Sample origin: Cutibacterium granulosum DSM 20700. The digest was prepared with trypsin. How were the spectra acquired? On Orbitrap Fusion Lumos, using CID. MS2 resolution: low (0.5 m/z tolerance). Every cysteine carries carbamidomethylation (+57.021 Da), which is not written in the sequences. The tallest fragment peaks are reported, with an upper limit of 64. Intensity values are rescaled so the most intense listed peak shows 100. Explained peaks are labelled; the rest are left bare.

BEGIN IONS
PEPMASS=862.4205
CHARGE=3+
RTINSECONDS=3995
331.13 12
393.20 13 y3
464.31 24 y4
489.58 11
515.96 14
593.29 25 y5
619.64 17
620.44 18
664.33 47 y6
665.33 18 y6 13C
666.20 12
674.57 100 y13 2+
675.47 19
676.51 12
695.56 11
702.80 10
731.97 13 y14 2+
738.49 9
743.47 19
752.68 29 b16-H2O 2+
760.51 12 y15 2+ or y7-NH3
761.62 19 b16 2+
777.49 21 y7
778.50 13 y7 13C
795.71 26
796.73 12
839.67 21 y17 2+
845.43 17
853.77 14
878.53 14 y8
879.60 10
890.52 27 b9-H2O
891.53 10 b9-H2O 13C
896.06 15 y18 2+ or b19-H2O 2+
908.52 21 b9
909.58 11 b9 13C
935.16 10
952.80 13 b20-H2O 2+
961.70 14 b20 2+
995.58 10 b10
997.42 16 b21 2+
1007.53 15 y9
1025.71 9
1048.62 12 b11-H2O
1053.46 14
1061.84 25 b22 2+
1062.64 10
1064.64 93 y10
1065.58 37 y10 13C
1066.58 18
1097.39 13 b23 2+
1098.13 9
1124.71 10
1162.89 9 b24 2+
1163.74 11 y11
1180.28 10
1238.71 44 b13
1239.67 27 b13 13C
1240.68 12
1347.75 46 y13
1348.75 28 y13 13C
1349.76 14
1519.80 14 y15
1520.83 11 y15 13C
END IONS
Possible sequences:
1. EHIAATATISAGDPSVGETIAEAMDK	very high
Modifications: none; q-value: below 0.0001; Protein match: Chaperonin GroEL (groEL, U1F8I4); Neutral mass: 2584.240 Da; Stretches of unproven order: E1-I9, P14-S15, D25-K26